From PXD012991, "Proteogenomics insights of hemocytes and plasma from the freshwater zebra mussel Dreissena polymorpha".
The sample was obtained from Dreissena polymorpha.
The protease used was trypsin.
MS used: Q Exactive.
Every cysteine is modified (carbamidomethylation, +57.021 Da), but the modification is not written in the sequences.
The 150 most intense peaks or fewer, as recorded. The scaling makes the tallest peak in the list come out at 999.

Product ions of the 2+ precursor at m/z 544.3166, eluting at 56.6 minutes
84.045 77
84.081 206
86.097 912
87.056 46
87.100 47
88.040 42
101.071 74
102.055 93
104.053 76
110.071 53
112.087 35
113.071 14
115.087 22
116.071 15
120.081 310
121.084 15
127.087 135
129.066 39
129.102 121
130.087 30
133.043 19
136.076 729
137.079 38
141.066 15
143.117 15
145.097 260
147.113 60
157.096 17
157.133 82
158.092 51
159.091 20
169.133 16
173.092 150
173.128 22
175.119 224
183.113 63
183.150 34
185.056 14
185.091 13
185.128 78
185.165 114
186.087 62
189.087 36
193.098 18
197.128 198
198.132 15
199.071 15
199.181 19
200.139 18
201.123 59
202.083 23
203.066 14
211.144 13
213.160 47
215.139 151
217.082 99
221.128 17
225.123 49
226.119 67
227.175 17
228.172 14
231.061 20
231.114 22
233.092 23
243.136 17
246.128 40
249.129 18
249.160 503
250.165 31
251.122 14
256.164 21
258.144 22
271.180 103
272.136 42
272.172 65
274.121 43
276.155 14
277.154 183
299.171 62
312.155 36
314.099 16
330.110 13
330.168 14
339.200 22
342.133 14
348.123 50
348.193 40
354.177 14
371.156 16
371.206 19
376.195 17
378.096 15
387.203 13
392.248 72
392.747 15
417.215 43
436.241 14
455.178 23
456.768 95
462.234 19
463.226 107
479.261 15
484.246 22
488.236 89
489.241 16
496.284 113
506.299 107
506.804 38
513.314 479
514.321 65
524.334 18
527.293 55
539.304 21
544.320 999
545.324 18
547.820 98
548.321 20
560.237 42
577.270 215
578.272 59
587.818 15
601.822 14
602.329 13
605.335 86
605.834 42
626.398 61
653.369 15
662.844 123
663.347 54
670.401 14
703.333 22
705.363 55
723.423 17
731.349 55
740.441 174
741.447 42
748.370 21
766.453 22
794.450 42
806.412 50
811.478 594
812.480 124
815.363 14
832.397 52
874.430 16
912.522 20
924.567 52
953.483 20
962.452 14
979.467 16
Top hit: YLANIPQIR
Posterior probability: 0.99
Chemical formula: C50H82N14O13
Mass error: +0.1 ppm
Share of listed intensity explained: 54%
Cleavages seen: 6 of 8
Precursor neutral mass: 1086.619 Da
Order not shown by the fragments: P6-I8
Annotation:
immonium Q-NH3	84.045
immonium L/I	86.097
immonium N	87.056
immonium L/I M+1	87.100
immonium Q	101.071
immonium R-NH3	112.087
immonium Y	136.076
immonium Y M+1	137.079
int(LA-CO)	157.133
y1-NH3	158.092
y1	175.119
int(IP-CO)	183.150
int(LA)	185.128
int(AN)	186.087
int(IP)	211.144
int(PQ)	226.119
a2	249.160
a2 M+1	250.165
y2-NH3	271.180
b2	277.154
int(LAN)	299.171
int(IPQ)	339.200
b3	348.193
b4	462.234
y4-NH3	496.284
y4	513.314
y4 M+1	514.321
p++	544.320
y5	626.398
y6	740.441
y6 M+1	741.447
y7-NH3	794.450
y7	811.478
y7 M+1	812.480
y8	924.567